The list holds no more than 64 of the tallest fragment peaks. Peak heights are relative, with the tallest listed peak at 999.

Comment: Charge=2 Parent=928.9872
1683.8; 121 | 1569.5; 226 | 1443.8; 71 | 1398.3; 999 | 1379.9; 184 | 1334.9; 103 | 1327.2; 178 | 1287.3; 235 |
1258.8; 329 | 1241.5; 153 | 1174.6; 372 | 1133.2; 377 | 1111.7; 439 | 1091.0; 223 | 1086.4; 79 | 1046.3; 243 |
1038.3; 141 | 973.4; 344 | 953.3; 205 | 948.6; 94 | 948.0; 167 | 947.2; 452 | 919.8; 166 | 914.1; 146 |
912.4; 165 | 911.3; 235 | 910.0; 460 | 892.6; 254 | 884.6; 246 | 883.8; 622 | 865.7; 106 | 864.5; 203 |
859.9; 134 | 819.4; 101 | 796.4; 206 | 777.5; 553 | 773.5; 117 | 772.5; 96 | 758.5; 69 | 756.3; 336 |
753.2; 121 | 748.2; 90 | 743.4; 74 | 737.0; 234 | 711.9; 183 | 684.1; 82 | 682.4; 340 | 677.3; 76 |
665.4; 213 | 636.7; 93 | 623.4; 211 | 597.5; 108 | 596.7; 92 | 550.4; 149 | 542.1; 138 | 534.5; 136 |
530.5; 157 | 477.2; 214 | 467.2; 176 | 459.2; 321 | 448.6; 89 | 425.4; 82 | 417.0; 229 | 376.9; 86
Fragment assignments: 459.2 [y(4)+]; 530.5 [y(5)+]; 773.5 [y(7)+]; 973.4 [y(9)+]; 1086.4 [y(10)+]; 1258.8 [y(12)+]; 864.5 [y(16)++]; 756.3 [y(7)-NH3+]; 682.4 [b(6)-H2O+]; 953.3 [b(9)-H2O+]; 743.4 [a(7)+]
Proposed sequence: ELQEVTAISLNEAPTNK (confidence 0.90)
Modifications: none; Formula: C79H133N21O30; Matched intensity: 18%; From protein: Putative spermidine/putrescine transport system substrate-binding protein (C8U37_11317, A0A2T5IIH0); Measured neutral mass: 1855.960 Da; Order not shown by the fragments: L2-V5, T6-A7, S9-L10, N11-E12, P14-K17

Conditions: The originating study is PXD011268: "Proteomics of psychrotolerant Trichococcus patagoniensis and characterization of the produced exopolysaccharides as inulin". The biological source of the sample is Trichococcus patagoniensis. Conditions of this sample: strain: DSM 18806T; material: cells; treatment: growth at 30 °C; extract: French press lysate, in-gel tryptic digest; fraction: gel slice b. enzyme=trypsin. MS2 spectra: CID, acquired on LTQ Orbitrap. Fragment tolerance: 0.5 m/z.